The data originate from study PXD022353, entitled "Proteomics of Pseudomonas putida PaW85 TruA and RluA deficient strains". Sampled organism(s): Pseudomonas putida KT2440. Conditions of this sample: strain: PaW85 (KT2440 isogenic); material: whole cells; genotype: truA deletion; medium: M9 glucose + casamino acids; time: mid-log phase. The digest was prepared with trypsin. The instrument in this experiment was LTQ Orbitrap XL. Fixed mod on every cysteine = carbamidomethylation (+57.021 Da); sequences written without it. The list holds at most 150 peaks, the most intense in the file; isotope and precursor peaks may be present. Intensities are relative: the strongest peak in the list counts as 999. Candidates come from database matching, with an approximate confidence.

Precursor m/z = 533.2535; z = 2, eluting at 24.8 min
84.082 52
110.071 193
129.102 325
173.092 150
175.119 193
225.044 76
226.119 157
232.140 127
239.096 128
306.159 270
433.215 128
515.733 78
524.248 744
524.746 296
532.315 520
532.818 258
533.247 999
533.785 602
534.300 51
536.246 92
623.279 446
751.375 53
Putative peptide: EANKSTEMR - 99%
PTMs: none | Mass error: +0.4 ppm | Matched intensity: 41% | Bond coverage: 6 of 8 | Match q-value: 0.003 | Protein match: Glucans biosynthesis protein G (opgG, Q88D03) | Residues: 476-484 | Order taken from the database: E1-A2, T6-E7
Identified fragments:
| m/z | ion |
|---|---|
| 524.25 | prec-H2O++ |
| 623.28 | y5 |
| 524.75 | prec-H2O++ isotope |
| 306.16 | y2 |
| 175.12 | y1 |
| 173.09 | a2 |
| 433.22 | y7++ |
| 536.25 | y4 |
| 751.38 | y6 |
| 84.08 | imm. K-NH3 |